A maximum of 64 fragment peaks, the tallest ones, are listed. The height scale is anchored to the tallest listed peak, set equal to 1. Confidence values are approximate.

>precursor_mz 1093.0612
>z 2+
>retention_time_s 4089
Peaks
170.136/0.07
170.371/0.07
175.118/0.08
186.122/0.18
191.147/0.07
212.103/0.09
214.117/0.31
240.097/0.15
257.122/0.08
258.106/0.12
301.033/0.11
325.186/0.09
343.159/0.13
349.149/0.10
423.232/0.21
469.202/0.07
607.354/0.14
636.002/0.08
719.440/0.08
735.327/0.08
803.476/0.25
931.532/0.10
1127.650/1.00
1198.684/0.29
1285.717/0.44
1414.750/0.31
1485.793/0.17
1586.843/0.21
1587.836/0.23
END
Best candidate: NVEQQTAESAPVQPVALTFR
Assignment confidence: 0.99
Close rivals: none close
PTMs: none | Molecular formula: C95H153N27O32 | Calculated monoisotopic mass: 2184.1175 Da | Explained intensity: 85% | Backbone bonds with an ion: 13 of 19 | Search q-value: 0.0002 | Source protein: Uncharacterized protein (NITMOv2_0744, A0A0K2G8B8) | Protein's organism: Nitrospira moscoviensis | Measured neutral mass: 2184.108 Da | Order taken from the database: N1-V2, P11-V12, P14-V15, A16-L17, T18-F19
Fragment matches:
- 175.118: y1
- 423.232: y3
- 607.354: y5
- 803.476: y7
- 931.532: y8
- 1127.650: y10
- 1198.684: y11
- 1285.717: y12
- 1414.750: y13
- 1485.793: y14
- 1586.843: y15
- 214.117: b2
- 343.159: b3
- 186.122: a2
- 240.097: int. EQ-18
- 257.122: int. QQ
- 258.106: int. EQ
- 325.186: int. PVQ
- 1587.836: y15+i

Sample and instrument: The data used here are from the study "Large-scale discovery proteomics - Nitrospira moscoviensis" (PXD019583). Organism: Nitrospira moscoviensis. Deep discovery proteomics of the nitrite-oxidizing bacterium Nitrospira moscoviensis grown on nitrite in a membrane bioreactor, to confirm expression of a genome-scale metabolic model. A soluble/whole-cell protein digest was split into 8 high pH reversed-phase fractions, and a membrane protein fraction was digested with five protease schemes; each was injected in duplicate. Sample conditions: run type: fraction series; strain: M-1; genome: NZ_CP011801.1; material: cells; medium: NOB mineral salts medium with nitrite; setting: membrane bioreactor, steady state; extract: soluble protein fraction, high pH reversed-phase fractionated; fraction: high pH fraction 5. Protease for the digest: trypsin. Measured on Q Exactive.